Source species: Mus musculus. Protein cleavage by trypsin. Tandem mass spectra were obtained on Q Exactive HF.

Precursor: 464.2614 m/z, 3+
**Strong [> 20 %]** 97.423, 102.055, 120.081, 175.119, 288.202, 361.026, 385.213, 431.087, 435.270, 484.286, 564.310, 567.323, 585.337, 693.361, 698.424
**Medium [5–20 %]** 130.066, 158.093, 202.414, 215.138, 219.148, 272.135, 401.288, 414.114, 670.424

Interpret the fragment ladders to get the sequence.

Precursor at m/z 464.2614 and 3+, hence neutral mass 1389.762 Da.

y series read C-terminus first; origin at water plus a proton (19.018):
y1 175.119: +156.101 = R
y2 288.202: +113.083 = L/I
y3 435.270: +147.068 = F
y4 564.310: +129.040 = E
y5 693.361: +129.051 = E
Last y -> MH+ (whole peptide): 697.41 = a gap of unknown composition

b ions read from the N-terminal end; the starting point is a proton (1.007):
b2 272.135: +271.128 = a mass that would fit D + R
b3 385.213: +113.078 = L/I
b4 484.286: +99.073 = V
b5 585.337: +101.051 = T
b6 698.424: +113.087 = L/I

Combined: [gap 271.128]LVTLEEFLR. These steps give only the mass of each gap. Mass does not tell L from I, so L stands for either.

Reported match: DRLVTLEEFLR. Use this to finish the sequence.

271.128 Da is DR, whose residues add up to 271.128.
Calculated mass 1389.762 Da; observed 1389.762 Da.

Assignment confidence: confident
Fragment assignments:
m/z 102.055: E immonium
m/z 120.081: F immonium
m/z 158.093: y1-NH3
m/z 175.119: y1
m/z 215.138: int TL
m/z 272.135: b2
m/z 288.202: y2
m/z 385.213: b3
m/z 435.270: y3
m/z 484.286: b4
m/z 564.310: y4
m/z 567.323: b5-H2O
m/z 585.337: b5
m/z 670.424: a6
m/z 693.361: y5
m/z 698.424: b6